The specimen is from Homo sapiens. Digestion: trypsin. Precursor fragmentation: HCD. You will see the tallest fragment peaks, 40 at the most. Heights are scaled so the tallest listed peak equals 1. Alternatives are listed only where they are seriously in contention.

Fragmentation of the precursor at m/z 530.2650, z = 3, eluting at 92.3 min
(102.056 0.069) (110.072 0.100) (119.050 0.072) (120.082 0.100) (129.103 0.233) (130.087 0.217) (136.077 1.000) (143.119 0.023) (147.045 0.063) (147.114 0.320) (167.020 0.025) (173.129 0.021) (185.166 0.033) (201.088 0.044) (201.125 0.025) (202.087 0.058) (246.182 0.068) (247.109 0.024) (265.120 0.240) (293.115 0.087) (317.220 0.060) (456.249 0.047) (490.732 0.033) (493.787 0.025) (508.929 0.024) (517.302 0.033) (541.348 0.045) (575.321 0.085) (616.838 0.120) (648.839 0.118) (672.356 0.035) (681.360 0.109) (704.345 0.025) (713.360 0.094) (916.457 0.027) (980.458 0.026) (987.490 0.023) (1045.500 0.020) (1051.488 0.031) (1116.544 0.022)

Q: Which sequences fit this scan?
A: YEM[Oxidation]YARELAEAVK
Posterior probability: 0.99
Also possible: none

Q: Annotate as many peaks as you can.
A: imm. Y (136.077), y1 (147.114), a2 (265.120), y1-H2O (129.103), y1-NH3 (130.087), y11-CH4SO 2+ (616.838), y11 2+ (648.839), y12-CH4SO 2+ (681.360), y12 2+ (713.360), b2 (293.115), y10 2+ (575.321), imm. E (102.056), y2 (246.182), y3 (317.220), internal AE (201.088), y5 (517.302), y9 2+ (493.787), prec-CH4SO 3+ (508.929)

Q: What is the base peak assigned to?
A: Assignment for m/z 136.077: imm. Y, i.e. the immonium ion of tyrosine.

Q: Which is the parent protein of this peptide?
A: Beta-ureidopropionase (UPB1, Q9UBR1), residues 362 to 374.

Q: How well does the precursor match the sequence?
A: The m/z calculates to 530.2607, so the error is +8.1 ppm.

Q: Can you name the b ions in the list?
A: b2.